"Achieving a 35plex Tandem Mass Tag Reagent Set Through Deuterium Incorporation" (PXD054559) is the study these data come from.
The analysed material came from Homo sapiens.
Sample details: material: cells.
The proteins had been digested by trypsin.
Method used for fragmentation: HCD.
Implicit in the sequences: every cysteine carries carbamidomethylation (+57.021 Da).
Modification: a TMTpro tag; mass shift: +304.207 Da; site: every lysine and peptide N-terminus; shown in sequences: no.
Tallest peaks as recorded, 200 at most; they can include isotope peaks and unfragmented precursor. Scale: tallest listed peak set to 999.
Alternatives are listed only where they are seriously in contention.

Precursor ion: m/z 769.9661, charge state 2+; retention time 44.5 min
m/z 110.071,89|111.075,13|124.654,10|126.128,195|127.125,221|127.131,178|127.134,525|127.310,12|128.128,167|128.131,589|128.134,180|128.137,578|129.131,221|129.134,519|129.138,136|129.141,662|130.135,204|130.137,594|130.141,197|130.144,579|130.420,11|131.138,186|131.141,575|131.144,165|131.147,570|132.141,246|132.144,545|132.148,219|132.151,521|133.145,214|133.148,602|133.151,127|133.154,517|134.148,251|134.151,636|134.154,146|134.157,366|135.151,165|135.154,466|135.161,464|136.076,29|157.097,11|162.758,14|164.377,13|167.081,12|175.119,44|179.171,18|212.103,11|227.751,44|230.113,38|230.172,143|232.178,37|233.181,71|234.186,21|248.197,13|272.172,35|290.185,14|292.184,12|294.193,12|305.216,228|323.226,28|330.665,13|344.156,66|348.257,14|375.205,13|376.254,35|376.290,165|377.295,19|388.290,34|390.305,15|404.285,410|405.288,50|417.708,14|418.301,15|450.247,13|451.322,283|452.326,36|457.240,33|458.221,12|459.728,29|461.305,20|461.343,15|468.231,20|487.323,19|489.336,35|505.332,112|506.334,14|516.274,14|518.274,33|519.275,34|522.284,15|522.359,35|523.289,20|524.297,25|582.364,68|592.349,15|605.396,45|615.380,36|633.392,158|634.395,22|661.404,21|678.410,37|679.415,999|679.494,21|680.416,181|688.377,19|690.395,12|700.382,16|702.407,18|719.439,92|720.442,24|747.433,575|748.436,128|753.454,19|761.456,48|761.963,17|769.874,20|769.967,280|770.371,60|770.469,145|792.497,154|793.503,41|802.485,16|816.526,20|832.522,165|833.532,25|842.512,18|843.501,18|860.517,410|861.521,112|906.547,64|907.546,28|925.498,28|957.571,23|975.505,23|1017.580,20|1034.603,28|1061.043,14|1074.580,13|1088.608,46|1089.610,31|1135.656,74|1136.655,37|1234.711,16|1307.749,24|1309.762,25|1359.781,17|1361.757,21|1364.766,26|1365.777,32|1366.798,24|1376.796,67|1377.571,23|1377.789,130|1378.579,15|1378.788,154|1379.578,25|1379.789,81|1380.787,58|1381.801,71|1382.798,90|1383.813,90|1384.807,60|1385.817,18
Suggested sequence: VTQNLPMK
Certainty: high, 99%
Competing matches: -
Modifications: only the fixed ones
Theoretical neutral mass: 1537.9147 Da
Intensity explained: 88%
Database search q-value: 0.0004
Organism: Homo sapiens
Precursor neutral mass: 1537.918 Da
Residues the ladder does not order: none
Fragment ions: 679.415 y3, 129.141 reporter ion, 134.151 reporter ion, 133.148 reporter ion, 130.137 reporter ion, 128.131 reporter ion, 130.144 reporter ion, 128.137 reporter ion, 131.141 reporter ion, 747.433 b4, 131.147 reporter ion, 132.144 reporter ion, 127.134 reporter ion, 132.151 reporter ion, 129.134 reporter ion, 133.154 reporter ion, 135.154 reporter ion, 135.161 reporter ion, 404.285 b1, 860.517 b5, 134.157 reporter ion, 451.322 y1, 769.967 p 2+, 134.148 reporter ion, 132.141 reporter ion, 305.216 tag ion, 129.131 reporter ion, 127.125 reporter ion, 132.148 reporter ion, 133.145 reporter ion, 130.135 reporter ion, 130.141 reporter ion, 126.128 reporter ion, 131.138 reporter ion, 680.416 y3 13C, 128.134 reporter ion, 127.131 reporter ion, 128.128 reporter ion, 135.151 reporter ion, 131.144 reporter ion, 376.290 a1, 832.522 a5, 633.392 b3, 792.497 y4, 134.154 reporter ion, 770.469 p 2+ 13C, 129.138 reporter ion, 748.436 b4 13C, 133.151 reporter ion, 505.332 b2, 861.521 b5 13C, 719.439 a4, 1135.656 y7, 582.364 y2, 344.156 int(TQN), 906.547 y5, 405.288 b1 13C, 761.456 p-NH3 2+, 1088.608 b7, 605.396 a3, 793.503 y4 13C, 230.113 int(TQ), 1136.655 y7 13C, 452.326 y1 13C, 615.380 b3-H2O, 457.240 int(TQNL), 1089.610 b7 13C, 907.546 y5 13C, 1034.603 y6, 833.532 a5 13C, 720.442 a4 13C, 957.571 b6, 634.395 b3 13C, 661.404 y3-H2O, 1017.580 y6-NH3, 487.323 b2-H2O, 377.295 a1 13C, 842.512 b5-H2O, 843.501 b5-NH3, 761.963 p-NH3 2+ 13C, 506.334 b2 13C, 212.103 int(TQ-H2O)